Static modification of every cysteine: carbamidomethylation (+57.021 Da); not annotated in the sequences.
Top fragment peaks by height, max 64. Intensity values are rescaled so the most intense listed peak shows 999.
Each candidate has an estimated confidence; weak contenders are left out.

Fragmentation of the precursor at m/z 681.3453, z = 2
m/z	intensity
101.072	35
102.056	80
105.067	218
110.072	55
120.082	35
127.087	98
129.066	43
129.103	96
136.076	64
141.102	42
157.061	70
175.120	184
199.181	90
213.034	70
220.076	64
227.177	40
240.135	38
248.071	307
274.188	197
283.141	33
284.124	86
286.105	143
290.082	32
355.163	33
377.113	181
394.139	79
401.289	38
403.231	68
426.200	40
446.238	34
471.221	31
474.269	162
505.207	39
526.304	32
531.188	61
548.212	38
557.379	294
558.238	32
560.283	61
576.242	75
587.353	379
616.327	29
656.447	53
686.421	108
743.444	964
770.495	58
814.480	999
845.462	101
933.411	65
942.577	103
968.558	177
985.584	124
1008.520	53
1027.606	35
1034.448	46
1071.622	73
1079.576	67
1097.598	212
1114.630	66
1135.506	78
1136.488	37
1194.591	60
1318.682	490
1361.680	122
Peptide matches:
  SCEK(carb)AGVLAEVR, good
Modifications: carbamylation on K4 | Molecular formula: C55H96N18O20S | Explained intensity: 58% | Bond coverage: 10 of 11 | Protein match: Small ribosomal subunit protein bS21 (rpsU, A0A377LUA6) | Location: 22-33 | Species: Enterobacter cloacae | Order not shown by the fragments: S1-C2
Assignments: internal AG-CO 101.072; immonium E 102.056; internal AG 129.066; y1 175.120; a2 220.076; b2 248.071; y2 274.188; internal CE 290.082; b3 377.113; y3 403.231; y4 474.269; b4-NH3 531.188; b4 548.212; y5 587.353; y6 686.421; y7 743.444; y8 814.480; y9-NH3 968.558; y9 985.584; y10-NH3 1097.598; y10 1114.630; parent 1361.680

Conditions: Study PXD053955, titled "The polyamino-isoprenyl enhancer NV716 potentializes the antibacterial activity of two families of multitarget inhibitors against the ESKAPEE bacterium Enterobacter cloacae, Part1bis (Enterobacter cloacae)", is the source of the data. The sample originates from Enterobacter cloacae. Sample details: strain: ATCC 23355; material: cell lysate; extract: streptavidin enrichment of click-labelled proteins. Enzymatic digestion was performed using trypsin. Which instrument? Q Exactive Plus. Peaks come from MaxQuant's processed lists, in which most multiply charged fragments are given as 1+.